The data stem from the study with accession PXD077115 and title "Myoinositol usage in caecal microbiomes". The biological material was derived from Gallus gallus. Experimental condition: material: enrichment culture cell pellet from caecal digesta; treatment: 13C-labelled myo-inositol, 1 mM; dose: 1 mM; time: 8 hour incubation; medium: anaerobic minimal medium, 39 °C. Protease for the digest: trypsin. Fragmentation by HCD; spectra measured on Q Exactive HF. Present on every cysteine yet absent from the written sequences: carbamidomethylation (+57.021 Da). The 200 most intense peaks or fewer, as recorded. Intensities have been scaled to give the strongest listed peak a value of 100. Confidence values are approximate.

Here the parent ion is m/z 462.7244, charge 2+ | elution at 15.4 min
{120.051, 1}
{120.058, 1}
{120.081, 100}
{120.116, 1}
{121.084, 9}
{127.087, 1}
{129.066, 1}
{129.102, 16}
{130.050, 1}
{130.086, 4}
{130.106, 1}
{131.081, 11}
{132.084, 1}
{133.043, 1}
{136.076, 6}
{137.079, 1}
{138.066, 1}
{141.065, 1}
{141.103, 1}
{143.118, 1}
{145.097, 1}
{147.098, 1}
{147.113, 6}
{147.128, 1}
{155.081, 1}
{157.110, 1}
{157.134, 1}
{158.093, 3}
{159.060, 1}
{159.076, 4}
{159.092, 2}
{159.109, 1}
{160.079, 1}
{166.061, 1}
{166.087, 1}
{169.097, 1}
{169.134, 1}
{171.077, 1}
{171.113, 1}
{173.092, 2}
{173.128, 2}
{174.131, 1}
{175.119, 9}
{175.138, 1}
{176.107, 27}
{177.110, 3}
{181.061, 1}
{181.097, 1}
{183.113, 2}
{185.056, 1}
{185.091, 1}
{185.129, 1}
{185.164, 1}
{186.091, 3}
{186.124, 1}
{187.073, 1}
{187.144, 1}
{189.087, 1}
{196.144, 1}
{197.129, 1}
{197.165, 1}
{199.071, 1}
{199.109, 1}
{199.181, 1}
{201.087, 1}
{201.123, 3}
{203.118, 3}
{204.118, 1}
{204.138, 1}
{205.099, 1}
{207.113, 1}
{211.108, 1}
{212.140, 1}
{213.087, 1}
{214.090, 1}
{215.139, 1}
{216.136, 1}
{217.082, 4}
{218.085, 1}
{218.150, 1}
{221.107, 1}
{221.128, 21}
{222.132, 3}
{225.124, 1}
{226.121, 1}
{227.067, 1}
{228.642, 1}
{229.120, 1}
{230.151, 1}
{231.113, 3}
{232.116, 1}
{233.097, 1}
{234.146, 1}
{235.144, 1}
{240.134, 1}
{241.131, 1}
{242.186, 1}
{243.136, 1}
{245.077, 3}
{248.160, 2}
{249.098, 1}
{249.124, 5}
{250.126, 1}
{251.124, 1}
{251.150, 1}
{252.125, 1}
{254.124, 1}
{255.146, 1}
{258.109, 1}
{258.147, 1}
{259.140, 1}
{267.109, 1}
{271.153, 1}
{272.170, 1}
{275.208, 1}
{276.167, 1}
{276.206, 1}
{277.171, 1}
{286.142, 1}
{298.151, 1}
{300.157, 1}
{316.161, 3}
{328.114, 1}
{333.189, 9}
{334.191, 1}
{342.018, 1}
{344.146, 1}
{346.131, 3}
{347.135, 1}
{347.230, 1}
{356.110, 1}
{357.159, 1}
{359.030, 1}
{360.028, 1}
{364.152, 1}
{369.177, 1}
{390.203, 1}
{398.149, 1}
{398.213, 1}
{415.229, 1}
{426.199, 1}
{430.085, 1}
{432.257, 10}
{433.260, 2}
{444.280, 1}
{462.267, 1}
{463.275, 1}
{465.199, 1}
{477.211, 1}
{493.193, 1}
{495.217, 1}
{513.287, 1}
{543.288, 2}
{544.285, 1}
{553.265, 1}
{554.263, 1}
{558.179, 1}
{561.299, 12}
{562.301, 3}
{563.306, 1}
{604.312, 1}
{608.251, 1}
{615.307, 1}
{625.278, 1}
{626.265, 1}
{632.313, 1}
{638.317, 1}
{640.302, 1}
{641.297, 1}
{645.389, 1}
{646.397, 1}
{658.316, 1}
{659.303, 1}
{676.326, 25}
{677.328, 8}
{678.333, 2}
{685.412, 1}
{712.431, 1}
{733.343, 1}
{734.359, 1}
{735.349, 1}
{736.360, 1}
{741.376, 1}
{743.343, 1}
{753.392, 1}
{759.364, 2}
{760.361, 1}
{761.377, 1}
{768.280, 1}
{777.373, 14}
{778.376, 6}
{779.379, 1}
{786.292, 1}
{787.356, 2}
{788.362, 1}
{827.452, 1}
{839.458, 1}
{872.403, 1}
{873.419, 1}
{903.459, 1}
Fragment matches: 175.119 [y1 +R], 432.257 [y3 +EK], 561.299 [y4 +E], 676.326 [y5 +D], 777.373 [y6 +T], 249.124 [b2 +FT], 364.152 [b3 +D], 493.193 [b4 +E], 157.110 [y1-H2O], 158.093 [y1-NH3], 415.229 [y3-NH3], 543.288 [y4-H2O], 658.316 [y5-H2O], 659.303 [y5-NH3], 759.364 [y6-H2O], 231.113 [b2-H2O], 221.128 [a2], 465.199 [a4], 189.087 [int(TD-CO)], 199.071 [int(TD-H2O)], 217.082 [int(TD)], 227.067 [int(DE-H2O)], 230.151 [int(EK-CO)], 240.134 [int(EK-H2O)], 245.077 [int(DE)], 258.147 [int(EK)], 120.081 [F immonium], 121.084 [F immonium M+1], 218.085 [int(TD) M+1], 222.132 [a2 M+1], 232.116 [b2-H2O M+1], 250.126 [b2 M+1], 433.260 [y3 M+1], 562.301 [y4 M+1], 563.306 [y4 M+2], 677.328 [y5 M+1], 678.333 [y5 M+2], 760.361 [y6-H2O M+1], 778.376 [y6 M+1], 779.379 [y6 M+2]
Top hit: FTDEEKR
Confidence in the match: 0.99
Modifications: none; Monoisotopic mass: 923.4349 Da; Precursor error: -0.7 ppm; Matched intensity: 59%; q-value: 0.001; Order not fixed by the main ion series: E5-K6